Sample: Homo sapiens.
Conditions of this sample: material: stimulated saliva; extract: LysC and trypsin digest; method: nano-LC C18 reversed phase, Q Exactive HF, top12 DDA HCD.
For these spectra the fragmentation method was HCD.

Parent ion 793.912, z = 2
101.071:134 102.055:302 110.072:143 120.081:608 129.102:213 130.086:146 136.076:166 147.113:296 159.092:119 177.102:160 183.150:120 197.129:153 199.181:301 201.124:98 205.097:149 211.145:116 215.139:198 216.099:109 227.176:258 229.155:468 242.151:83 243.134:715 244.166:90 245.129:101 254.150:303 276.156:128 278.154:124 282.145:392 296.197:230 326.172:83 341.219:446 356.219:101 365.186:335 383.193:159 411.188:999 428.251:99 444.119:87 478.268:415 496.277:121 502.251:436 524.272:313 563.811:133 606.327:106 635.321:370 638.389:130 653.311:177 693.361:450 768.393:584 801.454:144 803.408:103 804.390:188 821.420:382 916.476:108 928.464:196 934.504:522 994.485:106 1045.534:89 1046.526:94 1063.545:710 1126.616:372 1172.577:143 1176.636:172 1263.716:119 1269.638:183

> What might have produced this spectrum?
(-17.03)-QGLEIELQSQLSMK (0.99)

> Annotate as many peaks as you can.
immonium Q 101.071
immonium E 102.055
y1-H2O 129.102
y1-NH3 130.086
y1 147.113
int(LS) 201.124
int(LE-CO) 215.139
int(QS) 216.099
int(LQ) 242.151
int(LE) 243.134
a3 254.150
y2 278.154
b3 282.145
int(LEI) 356.219
y3 365.186
a4 383.193
b4 411.188
y4 478.268
a5 496.277
b5 524.272
y5 606.327
b6 653.311
y6 693.361
y7-H2O 803.408
y7-NH3 804.390
y7 821.420
y8 934.504
y9-H2O 1045.534
y9-NH3 1046.526
y9 1063.545
y10 1176.636